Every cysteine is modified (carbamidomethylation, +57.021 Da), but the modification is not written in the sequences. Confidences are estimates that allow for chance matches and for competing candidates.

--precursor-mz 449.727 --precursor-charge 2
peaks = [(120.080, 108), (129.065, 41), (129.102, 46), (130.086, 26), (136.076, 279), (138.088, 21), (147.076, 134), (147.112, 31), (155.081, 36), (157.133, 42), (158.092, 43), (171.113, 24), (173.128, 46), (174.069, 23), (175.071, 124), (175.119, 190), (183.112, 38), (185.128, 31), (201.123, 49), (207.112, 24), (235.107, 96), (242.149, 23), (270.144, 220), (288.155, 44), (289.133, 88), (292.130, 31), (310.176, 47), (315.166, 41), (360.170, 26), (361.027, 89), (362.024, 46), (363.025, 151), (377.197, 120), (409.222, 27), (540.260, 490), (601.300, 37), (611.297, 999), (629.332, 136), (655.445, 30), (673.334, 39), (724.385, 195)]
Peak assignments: 175.119 [y1 +R], 377.197 [y3 +AM], 540.260 [y4 +Y], 611.297 [y5 +A], 724.385 [y6 +I], 175.071 [b2 +SS], 288.155 [b3 +I], 158.092 [y1-17], 289.133 [y2-17], 360.170 [y3-17], 270.144 [b3-18], 147.076 [a2], 157.133 [internal-IA-28], 173.128 [internal-SI-28], 183.112 [internal-SI-18], 185.128 [internal-IA], 201.123 [internal-SI], 207.112 [internal-AY-28], 235.107 [internal-AY], 136.076 [imm. Y]
Proposed sequence: SSIAYAMR, 99%
Modified residues: none; Chemical formula: C38H63N11O12S; Calculated mass: 897.4378 Da; Bond coverage: 5 of 7; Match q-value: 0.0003; Order taken from the database: A6-M7

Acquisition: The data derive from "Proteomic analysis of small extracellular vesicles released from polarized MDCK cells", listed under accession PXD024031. Source species: Canis lupus familiaris. Serum-free media cleared by stepwise centrifugation and 0.22 µm filtration; sEVs pelleted by ultracentrifugation (P100); TCA precipitation; DTT/iodoacetic acid; trypsin; SCX and C18 tip cleanup; EASY-nLC 1200 with Q Exactive Plus, data-dependent MS/MS. Sample conditions: strain: MDCK; material: small extracellular vesicles (100,000 g pellet) from conditioned medium; medium: culture medium without fetal bovine serum. Digest: trypsin.